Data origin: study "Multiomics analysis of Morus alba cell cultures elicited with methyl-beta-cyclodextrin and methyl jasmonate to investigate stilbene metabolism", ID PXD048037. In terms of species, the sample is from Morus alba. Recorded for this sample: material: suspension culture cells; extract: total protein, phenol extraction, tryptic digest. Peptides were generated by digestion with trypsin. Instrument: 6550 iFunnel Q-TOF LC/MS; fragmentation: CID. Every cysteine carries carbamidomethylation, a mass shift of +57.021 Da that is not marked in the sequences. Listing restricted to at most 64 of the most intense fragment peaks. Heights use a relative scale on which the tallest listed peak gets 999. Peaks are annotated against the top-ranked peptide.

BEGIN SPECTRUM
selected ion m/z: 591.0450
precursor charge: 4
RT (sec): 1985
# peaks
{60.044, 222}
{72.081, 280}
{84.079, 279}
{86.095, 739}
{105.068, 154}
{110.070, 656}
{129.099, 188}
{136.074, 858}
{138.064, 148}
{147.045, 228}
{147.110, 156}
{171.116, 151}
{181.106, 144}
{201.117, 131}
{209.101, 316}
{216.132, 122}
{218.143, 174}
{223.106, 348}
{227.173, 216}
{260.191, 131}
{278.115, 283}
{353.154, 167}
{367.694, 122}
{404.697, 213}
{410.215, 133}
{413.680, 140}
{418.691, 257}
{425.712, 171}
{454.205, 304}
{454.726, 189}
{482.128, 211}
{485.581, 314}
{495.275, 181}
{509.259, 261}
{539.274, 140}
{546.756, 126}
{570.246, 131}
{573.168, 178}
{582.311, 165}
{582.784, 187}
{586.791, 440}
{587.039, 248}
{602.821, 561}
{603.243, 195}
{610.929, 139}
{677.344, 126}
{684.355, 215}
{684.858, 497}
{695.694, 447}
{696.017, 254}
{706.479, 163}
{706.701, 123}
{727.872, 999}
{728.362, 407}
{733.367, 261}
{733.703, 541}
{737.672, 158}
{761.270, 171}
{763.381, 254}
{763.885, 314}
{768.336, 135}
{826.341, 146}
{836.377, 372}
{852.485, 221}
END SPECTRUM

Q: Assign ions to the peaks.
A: y1 = 147.110 | y8 = 852.485 | y9++ = 495.275 | y11++ = 602.821 | y12++ = 684.355 | y13++ = 727.872 | y13+++ = 485.581 | y14++ = 763.381 | y14+++ = 509.259 | y20+++ = 733.367 | b2 = 278.115 | b7 = 836.377 | b7++ = 418.691 | b8++ = 454.205 | b16+++ = 610.929 | b10-H2O++ = 570.246 | prec-NH3++++ = 586.791 | int SK = 216.132 | int SQH = 353.154 | imm. S = 60.044 | imm. V = 72.081 | imm. K-NH3 = 84.079 | imm. L/I = 86.095 | imm. H = 110.070 | imm. Y = 136.074 | prec-NH3++++ isotope = 587.039 | y20+++ isotope = 733.703 | y14++ isotope = 763.885

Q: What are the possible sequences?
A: {"YNSKDDLASYSQHPSHVSVVK": "high, 99%"}